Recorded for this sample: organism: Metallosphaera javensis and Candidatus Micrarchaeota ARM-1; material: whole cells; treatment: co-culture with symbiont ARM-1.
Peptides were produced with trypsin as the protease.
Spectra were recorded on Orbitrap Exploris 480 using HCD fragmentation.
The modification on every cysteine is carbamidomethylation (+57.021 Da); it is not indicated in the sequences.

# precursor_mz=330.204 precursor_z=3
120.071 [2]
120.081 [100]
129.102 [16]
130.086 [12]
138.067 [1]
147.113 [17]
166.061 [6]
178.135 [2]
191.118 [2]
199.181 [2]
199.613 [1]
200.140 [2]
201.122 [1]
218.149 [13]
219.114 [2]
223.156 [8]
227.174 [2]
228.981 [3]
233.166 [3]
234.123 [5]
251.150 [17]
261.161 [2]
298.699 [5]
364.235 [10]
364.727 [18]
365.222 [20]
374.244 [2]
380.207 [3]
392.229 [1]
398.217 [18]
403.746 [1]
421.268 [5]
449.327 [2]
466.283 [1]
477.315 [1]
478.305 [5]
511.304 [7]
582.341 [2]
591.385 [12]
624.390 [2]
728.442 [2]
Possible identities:
- FLHLIFAK (0.99)
Molecular formula: C51H77N11O9; Intensity explained: 90%; Observed mass: 987.590 Da
Assigned peaks: 147.113 [y1], 218.149 [y2], 365.222 [y3], 478.305 [y4], 591.385 [y5], 728.442 [y6], 364.727 [y6²⁺], 421.268 [y7²⁺], 261.161 [b2], 398.217 [b3], 199.613 [b3²⁺], 511.304 [b4], 624.390 [b5], 129.102 [y1-H2O], 130.086 [y1-NH3], 200.140 [y2-H2O], 201.122 [y2-NH3], 380.207 [b3-H2O], 233.166 [a2], 191.118 [internal FA-CO], 199.181 [internal LI-CO], 219.114 [internal FA], 223.156 [internal LH-CO], 227.174 [internal LI], 251.150 [internal LH], 364.235 [internal LHL], 374.244 [internal LIF], 477.315 [internal LHLI], 120.081 [F immonium]